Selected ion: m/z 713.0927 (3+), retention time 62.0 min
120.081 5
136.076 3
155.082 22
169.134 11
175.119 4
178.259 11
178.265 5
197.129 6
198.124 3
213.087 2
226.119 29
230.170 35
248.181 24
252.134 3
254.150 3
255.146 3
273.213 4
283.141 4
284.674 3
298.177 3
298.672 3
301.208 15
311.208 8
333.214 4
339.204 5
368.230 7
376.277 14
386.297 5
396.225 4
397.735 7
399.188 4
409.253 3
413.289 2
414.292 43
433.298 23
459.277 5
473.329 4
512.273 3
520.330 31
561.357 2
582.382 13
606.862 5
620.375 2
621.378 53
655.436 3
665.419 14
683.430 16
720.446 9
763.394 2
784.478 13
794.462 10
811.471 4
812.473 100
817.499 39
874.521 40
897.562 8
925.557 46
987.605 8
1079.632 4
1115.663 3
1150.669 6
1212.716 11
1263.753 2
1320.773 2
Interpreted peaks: int(PG) = 155.082, int(PV-CO) = 169.134, int(PV) = 197.129, int(PGA) = 226.119, tag ion = 230.170, int(GPV) = 254.150, a1 = 273.213, int(PVT) = 298.177, b1 = 301.208, int(IPGA) = 339.204, y1 = 376.277, a2 = 386.297, int(PGALG) = 396.225, int(PATE) = 399.188, y6(2+) = 409.253, b2 = 414.292, y2 = 433.298, int(PATEI) = 512.273, y3 = 520.330, b4 = 582.382, y11(2+) = 606.862, y4 = 621.378, a5 = 655.436, b5-H2O = 665.419, b5 = 683.430, y5 = 720.446, a6 = 784.478, b6-H2O = 794.462, b6 = 812.473, y6 = 817.499, y7 = 874.521, a7 = 897.562, b7 = 925.557, y8 = 987.605, b9 = 1079.632, y10 = 1115.663, b10 = 1150.669, y11 = 1212.716, b11 = 1263.753, b12 = 1320.773
Possible sequences:
1. (+229.16)-ALPATEIPGALGPVTSGK(+229.16) - 0.99
PTMs: a TMT 6/10/11-plex tag on the N-terminus and a TMT 6/10/11-plex tag on K18
Formula: C91[13C]8H167N21[15N]2O28
Precursor mass error: +0.1 ppm
Bond coverage: 16 of 17
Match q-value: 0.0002
Protein: Ribosomal L1 domain-containing protein 1 (Rsl1d1, G3GWL7)
Residues: 388-405
Precursor neutral mass: 2136.256 Da

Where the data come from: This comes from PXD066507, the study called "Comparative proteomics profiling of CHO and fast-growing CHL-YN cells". This one is from Cricetulus griseus. Experimental condition: tmt channels: CHO-K1-IgG cells, CHL-YN-IgG cells, lung tissue (triplicates); fraction: 12. The proteins underwent trypsin digestion. MS2 spectra: HCD, acquired on Orbitrap Fusion Lumos.